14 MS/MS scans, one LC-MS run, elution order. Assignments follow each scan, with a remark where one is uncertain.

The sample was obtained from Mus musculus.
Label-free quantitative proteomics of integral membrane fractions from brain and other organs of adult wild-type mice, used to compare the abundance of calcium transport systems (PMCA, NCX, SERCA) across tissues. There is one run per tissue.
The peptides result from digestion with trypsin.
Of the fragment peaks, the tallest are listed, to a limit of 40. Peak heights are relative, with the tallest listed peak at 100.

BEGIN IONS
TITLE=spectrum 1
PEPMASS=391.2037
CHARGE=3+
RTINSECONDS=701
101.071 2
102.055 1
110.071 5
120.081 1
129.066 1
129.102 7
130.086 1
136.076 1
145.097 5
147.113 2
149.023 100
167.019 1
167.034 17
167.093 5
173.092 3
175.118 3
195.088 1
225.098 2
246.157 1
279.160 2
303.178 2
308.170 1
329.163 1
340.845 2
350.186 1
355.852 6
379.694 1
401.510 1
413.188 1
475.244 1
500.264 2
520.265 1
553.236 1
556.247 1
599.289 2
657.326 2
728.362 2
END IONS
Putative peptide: TATAVAHC(+57.02)K(+57.02)R
Reliability: 0.35
Not ruled out: -
Peak annotations: y1 175.118, y3 520.265, y4 657.326, y4 2+ 329.163, y5 728.362, y8 2+ 500.264, b2 173.092, a2 145.097, immonium H 110.071

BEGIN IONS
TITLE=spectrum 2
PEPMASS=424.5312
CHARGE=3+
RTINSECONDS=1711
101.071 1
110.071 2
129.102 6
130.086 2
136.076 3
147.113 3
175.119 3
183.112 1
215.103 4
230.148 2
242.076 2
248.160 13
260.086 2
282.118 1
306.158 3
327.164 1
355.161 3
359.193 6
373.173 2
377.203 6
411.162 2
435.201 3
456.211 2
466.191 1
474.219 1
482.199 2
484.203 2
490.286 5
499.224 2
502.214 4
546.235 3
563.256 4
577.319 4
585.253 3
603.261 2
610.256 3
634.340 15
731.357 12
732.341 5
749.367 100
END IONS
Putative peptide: SH(+57.02)EAQVQEMR
Reliability: 0.20
Not ruled out: (+57.02)-SHEAQVQEMR [0.15]
The doubt is over which residue is modified.
Peak annotations, taking the likeliest candidate: y1 175.119, y2 306.158, y3 435.201, y4 563.256, b2 282.118, b3 411.162, b4 482.199, b5 610.256, b6 2+ 355.161, y4-NH3 546.235, immonium Q 101.071, immonium H 110.071

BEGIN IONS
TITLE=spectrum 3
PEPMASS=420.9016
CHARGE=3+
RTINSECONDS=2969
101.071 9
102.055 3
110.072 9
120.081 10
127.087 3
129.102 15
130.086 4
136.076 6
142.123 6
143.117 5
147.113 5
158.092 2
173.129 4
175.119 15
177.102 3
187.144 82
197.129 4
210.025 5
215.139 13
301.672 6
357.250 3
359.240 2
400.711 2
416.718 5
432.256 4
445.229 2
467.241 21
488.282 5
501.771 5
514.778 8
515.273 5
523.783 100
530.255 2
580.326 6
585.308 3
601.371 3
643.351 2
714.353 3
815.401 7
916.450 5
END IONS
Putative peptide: TILTTED(+57.02)RVR
Reliability: 0.70
Not ruled out: -
Peak annotations: y1 175.119, y4 2+ 301.672, y6 2+ 416.718, y7 2+ 467.241, y8 2+ 523.783, y9 2+ 580.326, b2 215.139, y1-NH3 158.092, y4-NH3 585.308, y5-NH3 714.353, y6-NH3 815.401, y7-NH3 916.450, y8-H2O 2+ 514.778, y8-NH3 2+ 515.273, b2-H2O 197.129, a2 187.144, LTTE internal 445.229, immonium E 102.055

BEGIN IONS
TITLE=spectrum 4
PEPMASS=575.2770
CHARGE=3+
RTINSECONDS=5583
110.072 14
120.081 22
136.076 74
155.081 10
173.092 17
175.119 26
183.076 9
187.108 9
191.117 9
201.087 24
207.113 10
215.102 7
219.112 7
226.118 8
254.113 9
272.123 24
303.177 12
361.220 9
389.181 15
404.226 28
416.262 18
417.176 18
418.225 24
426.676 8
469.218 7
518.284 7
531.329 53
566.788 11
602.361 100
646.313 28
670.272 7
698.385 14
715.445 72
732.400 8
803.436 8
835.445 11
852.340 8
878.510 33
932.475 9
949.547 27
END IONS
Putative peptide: VDVERDNLIDDLQR with an aluminium ion in place of three protons (+23.958 Da) (unlocalised)
Reliability: 0.40
Not ruled out: -
Peak annotations: y1 175.119, y2 303.177, y3 416.262, y5 646.313, b2 215.102, b7 852.340, b7 2+ 426.676, a2 187.108

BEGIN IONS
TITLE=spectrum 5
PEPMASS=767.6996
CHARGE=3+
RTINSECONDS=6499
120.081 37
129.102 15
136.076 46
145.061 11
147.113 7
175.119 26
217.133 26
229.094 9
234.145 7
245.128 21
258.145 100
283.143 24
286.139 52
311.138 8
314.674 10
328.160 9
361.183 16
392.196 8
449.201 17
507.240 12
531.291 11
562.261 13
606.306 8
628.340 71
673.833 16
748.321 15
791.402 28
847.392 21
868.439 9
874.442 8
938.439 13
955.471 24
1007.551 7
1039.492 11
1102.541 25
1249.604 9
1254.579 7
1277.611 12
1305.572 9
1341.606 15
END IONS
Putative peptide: (+57.02)-DLYANNVLSGGTTM(+15.99)YPGIADR
Reliability: 0.50
Not ruled out: D(+57.02)LYANNVLSGGTTM(+15.99)YPGIADR [0.20]
The doubt is over which residue is modified.
Peak annotations, taking the likeliest candidate: y1 175.119, y3 361.183, y5 531.291, y6 628.340, y6 2+ 314.674, y7 791.402, y8 938.439, y9 1039.492, y12 1254.579, y13 1341.606, b2 286.139, b3 449.201, b6 748.321, b7 847.392, y8-CH4SO 874.442, y10-NH3 2+ 562.261, y13-CH4SO 1277.611, a1 145.061, a2 258.145, NN internal 229.094, NNV internal 328.160, immonium Y 136.076

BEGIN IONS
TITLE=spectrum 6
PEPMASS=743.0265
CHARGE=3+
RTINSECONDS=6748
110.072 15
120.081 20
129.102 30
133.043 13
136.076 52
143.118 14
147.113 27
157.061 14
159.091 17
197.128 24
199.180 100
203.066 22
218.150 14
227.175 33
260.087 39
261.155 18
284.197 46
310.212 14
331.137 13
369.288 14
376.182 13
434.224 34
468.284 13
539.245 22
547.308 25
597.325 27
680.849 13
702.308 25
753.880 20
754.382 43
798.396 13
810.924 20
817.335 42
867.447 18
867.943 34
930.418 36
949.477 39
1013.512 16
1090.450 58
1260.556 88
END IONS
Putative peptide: SNGAYNIFANDRESIEN(+0.98)LAK
Reliability: 0.50
Not ruled out: SNGAYNIFAN(+0.98)DRESIENLAK [0.30]
The doubt is over which residue is modified.
Peak annotations, taking the likeliest candidate: y1 147.113, y2 218.150, y12 2+ 680.849, y13 2+ 754.382, y14 2+ 810.924, y15 2+ 867.943, y16 2+ 949.477, y18 2+ 1013.512, y1-H2O 129.102, immonium F 120.081, immonium Y 136.076

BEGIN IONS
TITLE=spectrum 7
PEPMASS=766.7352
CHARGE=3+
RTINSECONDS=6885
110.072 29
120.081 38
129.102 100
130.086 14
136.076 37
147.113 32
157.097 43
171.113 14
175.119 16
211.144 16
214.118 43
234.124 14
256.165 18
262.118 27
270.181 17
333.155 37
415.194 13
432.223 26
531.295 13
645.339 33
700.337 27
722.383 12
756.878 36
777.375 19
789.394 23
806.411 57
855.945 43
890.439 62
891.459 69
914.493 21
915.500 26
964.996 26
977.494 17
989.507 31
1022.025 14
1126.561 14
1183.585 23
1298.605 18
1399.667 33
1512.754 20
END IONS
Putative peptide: GVVNFAVVITDGHVTGSPC(+71.04)GGIK
Reliability: 0.70
Not ruled out: -
Peak annotations: y1 147.113, y6 645.339, y8 789.394, y9 890.439, y10 989.507, y11 1126.561, y12 1183.585, y13 1298.605, y14 1399.667, y14 2+ 700.337, y15 1512.754, y15 2+ 756.878, y16 2+ 806.411, y17 2+ 855.945, y18 2+ 891.459, y19 2+ 964.996, y20 2+ 1022.025, b2 157.097, b3 256.165, y1-NH3 130.086, a2 129.102, AV internal 171.113, VN internal 214.118, NF-CO internal 234.124, NF internal 262.118, AVV internal 270.181, NFA internal 333.155, VNFA internal 432.223, immonium H 110.072, immonium F 120.081

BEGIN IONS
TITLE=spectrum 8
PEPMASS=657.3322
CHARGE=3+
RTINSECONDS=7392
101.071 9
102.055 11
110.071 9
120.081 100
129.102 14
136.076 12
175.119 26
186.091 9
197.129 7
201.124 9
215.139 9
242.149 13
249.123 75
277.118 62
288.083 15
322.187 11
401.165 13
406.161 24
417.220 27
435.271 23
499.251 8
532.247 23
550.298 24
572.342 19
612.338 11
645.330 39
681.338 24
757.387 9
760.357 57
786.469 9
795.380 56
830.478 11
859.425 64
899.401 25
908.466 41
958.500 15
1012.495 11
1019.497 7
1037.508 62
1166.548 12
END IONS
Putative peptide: LQQELDD(+57.02)LVVDLDNQR
Reliability: 0.35
Not ruled out: LQQELD(+57.02)DLVVDLDNQR [0.35]
The doubt is over which residue is modified.
Peak annotations, taking the likeliest candidate: y1 175.119, y3 417.220, y4 532.247, y5 645.330, y6 760.357, y7 859.425, y8 958.500, b2 242.149, b4 499.251, b5 612.338, b7 899.401, b8 1012.495, LDD(+57.02) internal 401.165, immonium Q 101.071, immonium E 102.055

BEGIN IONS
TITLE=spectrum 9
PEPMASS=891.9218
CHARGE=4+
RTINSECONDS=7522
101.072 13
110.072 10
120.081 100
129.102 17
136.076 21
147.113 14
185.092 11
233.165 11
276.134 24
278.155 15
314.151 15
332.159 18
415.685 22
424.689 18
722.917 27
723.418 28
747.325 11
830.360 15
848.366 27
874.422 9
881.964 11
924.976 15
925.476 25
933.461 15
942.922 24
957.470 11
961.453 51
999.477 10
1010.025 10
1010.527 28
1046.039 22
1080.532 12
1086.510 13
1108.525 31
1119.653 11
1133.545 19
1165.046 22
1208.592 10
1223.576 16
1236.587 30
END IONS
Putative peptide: (+57.02)-FRC(+57.02)PETLFQPSFIGM(+15.99)ESAGIHETTYNSIMK
Reliability: 0.20
Not ruled out: FRC(+57.02)PE(+57.02)TLFQPSFIGM(+15.99)ESAGIHETTYNSIMK [0.15]
The doubt is over which residue is modified.
Peak annotations, taking the likeliest candidate: y1 147.113, y2 278.155, y8 957.470, y9 1086.510, y10 1223.576, y17 2+ 942.922, y18 2+ 999.477, y21 2+ 1165.046, b5 747.325, b6 848.366, b6 2+ 424.689, b7 961.453, b8 1108.525, b9 1236.587, y1-H2O 129.102, b6-H2O 830.360, b6-H2O 2+ 415.685, a7 933.461, a8 1080.532, a9 1208.592, PS internal 185.092, FQ internal 276.134, PSF-H2O internal 314.151, PSF internal 332.159, immonium Q 101.072, immonium H 110.072, immonium F 120.081, immonium Y 136.076

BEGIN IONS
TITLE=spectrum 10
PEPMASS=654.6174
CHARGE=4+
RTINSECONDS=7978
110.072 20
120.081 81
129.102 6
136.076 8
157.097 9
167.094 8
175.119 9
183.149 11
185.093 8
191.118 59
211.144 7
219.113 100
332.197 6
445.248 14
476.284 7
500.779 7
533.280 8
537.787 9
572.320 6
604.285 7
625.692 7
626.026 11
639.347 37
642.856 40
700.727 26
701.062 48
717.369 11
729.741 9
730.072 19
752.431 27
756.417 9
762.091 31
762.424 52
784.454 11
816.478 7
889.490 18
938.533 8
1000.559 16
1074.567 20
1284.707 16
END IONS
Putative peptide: FALPSPQH(+57.02)ILGLPIGQHIYLSTR
Reliability: 0.65
Not ruled out: -
Peak annotations: y1 175.119, y4 476.284, y5 639.347, y6 752.431, y7 889.490, y7 2+ 445.248, y9 1074.567, y9 2+ 537.787, y11 1284.707, y11 2+ 642.856, y14 2+ 784.454, y16 3+ 625.692, y18 3+ 700.727, y19 3+ 729.741, y20 3+ 762.091, b2 219.113, b3 332.197, b10-H2O 2+ 572.320, a2 191.118, PS-CO internal 157.097, LP-CO internal 183.149, PS internal 185.093, LP internal 211.144, PQH(+57.02)I internal 533.280, PSPQH(+57.02) internal 604.285, PSPQH(+57.02)I internal 717.369, immonium H 110.072, immonium F 120.081, immonium Y 136.076, y16 3+ isotope 626.026, y18 3+ isotope 701.062, y19 3+ isotope 730.072, y20 3+ isotope 762.424

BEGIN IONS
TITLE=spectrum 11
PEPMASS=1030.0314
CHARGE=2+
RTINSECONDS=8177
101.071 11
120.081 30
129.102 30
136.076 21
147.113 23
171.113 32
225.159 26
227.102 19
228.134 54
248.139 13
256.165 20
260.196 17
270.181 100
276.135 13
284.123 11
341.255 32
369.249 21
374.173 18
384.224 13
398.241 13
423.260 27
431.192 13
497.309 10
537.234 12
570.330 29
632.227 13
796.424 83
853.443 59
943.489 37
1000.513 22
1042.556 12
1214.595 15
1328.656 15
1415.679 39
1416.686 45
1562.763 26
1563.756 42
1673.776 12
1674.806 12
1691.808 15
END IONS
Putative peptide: IGVVQFSND(+57.02)VFPEFYLK
Reliability: 0.75
Not ruled out: -
Peak annotations: y1 147.113, y2 260.196, y3 423.260, y4 570.330, y6 796.424, y7 943.489, y8 1042.556, y9 1214.595, y10 1328.656, y11 1415.679, y12 1562.763, b2 171.113, b3 270.181, b4 369.249, b5 497.309, y1-H2O 129.102, y13-NH3 1673.776, a4 341.255, PE internal 227.102, VQ internal 228.134, QF-CO internal 248.139, GVV internal 256.165, QF internal 276.135, FPE internal 374.173, GVVQ internal 384.224, PEFY internal 537.234, immonium Q 101.071, immonium F 120.081, immonium Y 136.076, y11 isotope 1416.686, y12 isotope 1563.756

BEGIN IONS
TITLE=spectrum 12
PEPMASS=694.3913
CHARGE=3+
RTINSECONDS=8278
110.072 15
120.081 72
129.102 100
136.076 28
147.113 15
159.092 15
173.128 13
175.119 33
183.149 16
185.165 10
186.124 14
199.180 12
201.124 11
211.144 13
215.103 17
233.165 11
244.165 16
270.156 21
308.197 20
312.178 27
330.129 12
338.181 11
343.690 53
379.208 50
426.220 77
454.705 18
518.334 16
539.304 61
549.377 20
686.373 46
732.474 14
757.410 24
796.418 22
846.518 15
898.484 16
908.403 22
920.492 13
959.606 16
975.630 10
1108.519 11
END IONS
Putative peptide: KLPPLPLTLSLC(+47.98)AFLNHR
Reliability: 0.90
Not ruled out: -
Calculated monoisotopic mass: 2080.1503 Da
Peak annotations: y1 175.119, y2 312.178, y3 426.220, y4 539.304, y4 2+ 270.156, y5 686.373, y5 2+ 343.690, y6 757.410, y6 2+ 379.208, y7 908.403, y7 2+ 454.705, y9 1108.519, y16 2+ 920.492, b5 549.377, LS-CO internal 173.128, LP-CO internal 183.149, LS internal 201.124, LP internal 211.144, LPP internal 308.197, PPLPL internal 518.334, immonium H 110.072, immonium F 120.081

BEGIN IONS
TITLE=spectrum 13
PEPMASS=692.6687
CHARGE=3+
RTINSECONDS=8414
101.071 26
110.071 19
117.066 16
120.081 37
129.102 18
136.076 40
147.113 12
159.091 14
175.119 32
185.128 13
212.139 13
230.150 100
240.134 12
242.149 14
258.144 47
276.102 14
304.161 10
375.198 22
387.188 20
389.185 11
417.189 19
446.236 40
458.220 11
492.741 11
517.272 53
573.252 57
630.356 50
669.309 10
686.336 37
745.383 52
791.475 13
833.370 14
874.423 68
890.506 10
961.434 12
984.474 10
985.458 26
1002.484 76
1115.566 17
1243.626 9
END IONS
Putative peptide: (+57.02)-SLEADLM(+15.99)QLQEDLAAAER
Reliability: 0.70
Not ruled out: -
Peak annotations: y1 175.119, y2 304.161, y3 375.198, y4 446.236, y5 517.272, y6 630.356, y7 745.383, y8 874.423, y9 1002.484, y10 1115.566, y11 1243.626, b2 258.144, b3 387.188, b4 458.220, b5 573.252, b6 686.336, b7 833.370, b8 961.434, y9-H2O 984.474, y9-NH3 985.458, y9-H2O 2+ 492.741, b2-H2O 240.134, a1 117.066, a2 230.150, LA internal 185.128, QL internal 242.149, M(+15.99)Q internal 276.102, LM(+15.99)Q internal 389.185, immonium Q 101.071

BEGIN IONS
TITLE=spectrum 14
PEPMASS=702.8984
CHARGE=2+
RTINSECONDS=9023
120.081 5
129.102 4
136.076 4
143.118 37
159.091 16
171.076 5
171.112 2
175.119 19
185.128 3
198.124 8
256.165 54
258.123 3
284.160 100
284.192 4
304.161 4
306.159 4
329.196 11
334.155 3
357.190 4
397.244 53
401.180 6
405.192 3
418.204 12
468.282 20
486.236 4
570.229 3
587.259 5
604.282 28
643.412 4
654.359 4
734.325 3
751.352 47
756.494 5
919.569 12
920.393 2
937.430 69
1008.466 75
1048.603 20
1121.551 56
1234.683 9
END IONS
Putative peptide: (+57.02)-LWEYLLELLR
Reliability: 0.75
Not ruled out: -
Peak annotations: y1 175.119, y5 643.412, y6 756.494, y7 919.569, y8 1048.603, y9 1234.683, b1 171.112, b2 357.190, b3 486.236, a1 143.118, a2 329.196, immonium Y 136.076, immonium W 159.091